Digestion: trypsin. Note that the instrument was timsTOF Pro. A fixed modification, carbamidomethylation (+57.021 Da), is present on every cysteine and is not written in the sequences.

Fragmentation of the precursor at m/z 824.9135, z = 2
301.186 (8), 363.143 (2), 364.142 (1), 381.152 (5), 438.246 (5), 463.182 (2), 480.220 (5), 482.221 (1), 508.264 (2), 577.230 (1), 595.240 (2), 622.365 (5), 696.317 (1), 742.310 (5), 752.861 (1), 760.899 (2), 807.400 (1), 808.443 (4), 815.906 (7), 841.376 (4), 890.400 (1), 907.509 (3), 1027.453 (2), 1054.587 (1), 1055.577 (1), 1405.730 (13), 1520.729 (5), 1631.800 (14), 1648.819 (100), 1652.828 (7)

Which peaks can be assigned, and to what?
301.186 y3 | 438.246 y4 | 622.365 y6 | 808.443 y7 | 907.509 y8 | 1054.587 y9 | 1405.730 y12 | 381.152 b3 | 480.220 b4 | 595.240 b5 | 742.310 b6 | 841.376 b7 | 1027.453 b8 | 363.143 b3-H2O | 577.230 b5-H2O | 815.906 prec-H2O 2+ | 1648.819 prec | 508.264 int(WAIH)

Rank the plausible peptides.
- ENHVDFVWAIHPGK: very high

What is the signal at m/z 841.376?
m/z 841.376 is due to b7, that is, the first 7 residues (ENHVDFV), charge 1+.

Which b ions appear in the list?
b3, b4, b5, b6, b7 and b8.